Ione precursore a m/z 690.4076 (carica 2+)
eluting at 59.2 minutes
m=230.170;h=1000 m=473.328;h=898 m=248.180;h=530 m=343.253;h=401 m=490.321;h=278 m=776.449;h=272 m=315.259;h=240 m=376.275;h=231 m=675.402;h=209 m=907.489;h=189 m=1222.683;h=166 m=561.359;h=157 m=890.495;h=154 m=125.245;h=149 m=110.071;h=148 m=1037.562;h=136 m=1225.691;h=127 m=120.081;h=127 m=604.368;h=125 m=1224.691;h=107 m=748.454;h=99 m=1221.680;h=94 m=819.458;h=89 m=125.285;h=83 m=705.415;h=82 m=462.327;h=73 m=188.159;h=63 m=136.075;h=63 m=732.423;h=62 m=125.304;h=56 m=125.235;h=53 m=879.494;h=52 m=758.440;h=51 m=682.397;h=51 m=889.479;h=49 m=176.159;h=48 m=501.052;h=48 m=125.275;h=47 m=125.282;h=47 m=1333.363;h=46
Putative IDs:
  (tmt)-LFANTMPK(tmt), 99%
Modifications: a TMT 6/10/11-plex tag on the N-terminus and a TMT 6/10/11-plex tag on K8; Calculated monoisotopic mass: 1378.8048 Da; Error: -3.0 ppm; Explained intensity: 71%; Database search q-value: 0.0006; Measured neutral mass: 1378.801 Da
Peak labels:
120.081 F immonium
230.170 tag ion
315.259 a1
343.253 b1
376.275 y1
462.327 a2
473.328 y2
490.321 b2
561.359 b3
604.368 y3
675.402 b4
705.415 y4
748.454 a5
758.440 b5-H2O
776.449 b5
819.458 y5
879.494 a6
889.479 b6-H2O
890.495 y6
907.489 b6
1037.562 y7

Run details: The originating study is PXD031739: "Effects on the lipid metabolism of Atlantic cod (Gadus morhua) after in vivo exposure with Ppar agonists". Species sampled: Gadus morhua. Sample conditions: material: liver. Digestion was done with trypsin. Instrument: Q Exactive (fragmentation by HCD).